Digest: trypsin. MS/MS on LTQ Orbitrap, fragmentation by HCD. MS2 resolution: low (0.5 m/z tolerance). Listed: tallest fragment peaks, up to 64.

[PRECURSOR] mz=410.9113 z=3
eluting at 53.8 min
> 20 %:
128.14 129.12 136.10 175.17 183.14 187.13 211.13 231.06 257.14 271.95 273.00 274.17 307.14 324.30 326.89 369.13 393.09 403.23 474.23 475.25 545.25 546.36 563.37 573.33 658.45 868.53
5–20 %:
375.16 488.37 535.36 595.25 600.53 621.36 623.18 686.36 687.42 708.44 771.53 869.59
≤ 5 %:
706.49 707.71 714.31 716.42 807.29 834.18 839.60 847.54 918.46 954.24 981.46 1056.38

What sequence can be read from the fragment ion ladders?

For the precursor at m/z 410.9113 in charge state 3+, the neutral mass is 1229.712 Da.

y series, C-terminal end first, starting from the mass of water plus a proton (19.018):
y1 175.17: +156.15 = R
y2 274.17: +99.00 = V
y3 403.23: +129.06 = E
y4 474.23: +71.00 = A
y5 545.25: +71.02 = A
y6 658.45: +113.20 = L/I
y7 771.53: +113.08 = L/I
y8 868.53: +97.00 = P
End of the y ladder to MH+: 362.19 = a gap that this step does not resolve

Reading the b ions from the N-terminus, with a proton (1.007) as the start:
b 573.33: +572.32 = a gap that this step does not resolve
b 686.36: +113.03 = L/I

What the steps support is [gap 362.19]PLLAAEVR; they leave the rest open. Leu and Ile weigh the same, so both are written L.

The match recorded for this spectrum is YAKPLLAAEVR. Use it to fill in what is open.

YAK accounts for the 362.19 gap (calc. 362.195).
Total: 1229.713 Da calculated, 1229.712 Da from the precursor.

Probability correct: 99%
Interpreted peaks: y1 175.17 | y2 274.17 | y3 403.23 | y4 474.23 | y5 545.25 | y5(2+) 273.00 | y6 658.45 | y7 771.53 | y8 868.53 | b5 573.33 | b6 686.36 | y2-17 257.14 | Y immonium 136.10 | y4 iso1 475.25 | y5 iso1 546.36 | y8 iso1 869.59